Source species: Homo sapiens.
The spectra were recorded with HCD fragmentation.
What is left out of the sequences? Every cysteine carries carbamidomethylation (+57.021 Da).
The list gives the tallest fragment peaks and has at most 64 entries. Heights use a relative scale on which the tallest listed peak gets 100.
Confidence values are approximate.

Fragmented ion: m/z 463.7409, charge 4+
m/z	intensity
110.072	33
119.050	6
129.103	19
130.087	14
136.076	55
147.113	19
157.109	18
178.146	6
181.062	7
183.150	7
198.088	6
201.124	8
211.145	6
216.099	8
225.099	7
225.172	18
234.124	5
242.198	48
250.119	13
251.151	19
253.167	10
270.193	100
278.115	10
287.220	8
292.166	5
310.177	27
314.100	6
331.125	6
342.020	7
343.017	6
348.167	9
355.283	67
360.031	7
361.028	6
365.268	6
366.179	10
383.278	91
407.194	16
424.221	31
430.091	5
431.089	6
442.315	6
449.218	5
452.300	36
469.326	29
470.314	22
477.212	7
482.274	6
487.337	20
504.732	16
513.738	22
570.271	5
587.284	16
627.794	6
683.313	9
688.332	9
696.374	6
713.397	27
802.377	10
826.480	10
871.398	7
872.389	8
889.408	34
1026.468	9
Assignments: 147.113: y1 +K; 310.177: y2 +Y; 424.221: y3 +N; 587.284: y4 +Y; 688.332: y5 +T; 802.377: y6 +N; 889.408: y7 +S; 1026.468: y8 +H; 513.738: y8++; 627.794: y10++ +DI; 270.193: b2 +RL; 383.278: b3 +I; 470.314: b4 +S; 713.397: b6 +QD; 826.480: b7 +I; 482.274: b8++ +H; 129.103: y1-H2O; 130.087: y1-NH3; 292.166: y2-H2O; 407.194: y3-NH3; 871.398: y7-H2O; 872.389: y7-NH3; 504.732: y8-H2O++; 683.313: y11-NH3++; 253.167: b2-NH3; 365.268: b3-H2O; 452.300: b4-H2O; 696.374: b6-NH3; 242.198: a2; 355.283: a3; 442.315: a4; 198.088: int. SQ-H2O; 201.124: int. IS; 216.099: int. SQ; 225.099: int. HS; 250.119: int. YN-CO; 251.151: int. IH; 278.115: int. YN; 331.125: int. SQD; 366.179: int. DIH; 110.072: H immonium; 136.076: Y immonium
Candidate: RLISQDIHSNTYNYK
Confidence: 0.99
Could also be: none close
Elemental formula: C81H126N24O26; Monoisotopic mass: 1850.9275 Da; Precursor error: +3.8 ppm; Explained intensity: 82%; Bond coverage: 13 of 14; Observed mass: 1850.934 Da; Order taken from the database: R1-L2